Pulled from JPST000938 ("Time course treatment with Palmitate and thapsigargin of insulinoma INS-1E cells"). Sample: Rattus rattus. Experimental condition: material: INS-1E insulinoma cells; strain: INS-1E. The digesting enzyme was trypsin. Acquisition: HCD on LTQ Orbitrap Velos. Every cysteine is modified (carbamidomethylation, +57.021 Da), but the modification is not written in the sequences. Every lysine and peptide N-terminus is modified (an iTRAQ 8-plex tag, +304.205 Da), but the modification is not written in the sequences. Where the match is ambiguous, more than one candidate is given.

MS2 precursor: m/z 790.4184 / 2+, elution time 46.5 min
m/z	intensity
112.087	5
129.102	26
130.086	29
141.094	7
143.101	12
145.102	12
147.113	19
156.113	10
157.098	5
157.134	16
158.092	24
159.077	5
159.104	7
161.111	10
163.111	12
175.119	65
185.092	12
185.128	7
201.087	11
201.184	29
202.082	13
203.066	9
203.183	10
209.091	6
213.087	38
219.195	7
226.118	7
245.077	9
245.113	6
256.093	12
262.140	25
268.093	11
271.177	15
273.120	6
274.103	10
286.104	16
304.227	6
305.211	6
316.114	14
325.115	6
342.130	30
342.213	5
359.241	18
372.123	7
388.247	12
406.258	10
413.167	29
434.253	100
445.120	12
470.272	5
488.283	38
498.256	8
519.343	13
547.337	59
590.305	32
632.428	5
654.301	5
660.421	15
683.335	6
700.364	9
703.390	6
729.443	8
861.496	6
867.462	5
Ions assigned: 175.119 [y1 +R]; 359.241 [y3 +AL]; 488.283 [y4 +E]; 700.364 [y6 +PD]; 654.301 [b3 +M(ox)SD]; 158.092 [y1-17]; 271.177 [y2-17]; 342.213 [y3-17]; 470.272 [y4-18]; 683.335 [y6-17]; 590.305 [b3-64]; 703.390 [b4-64]; 112.087 [imm(R-17)]; 305.211 [cleaved tag]
Rank 1: M(ox)SDLIPDEALR
Confidence: 99%
Competing matches: nothing close
Formula: C60[13C]7H114N17[15N]O23S; Theoretical neutral mass: 1578.8230 Da; Matched intensity: 24%; Bonds covered: 5 of 10; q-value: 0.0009; Protein match: E3 SUMO-protein ligase NSE2 (Nsmce2, Q4V8A0); Protein positions: 222-232; Neutral mass: 1578.822 Da; Order not shown by the fragments: M1-D3, P6-D7, A9-L10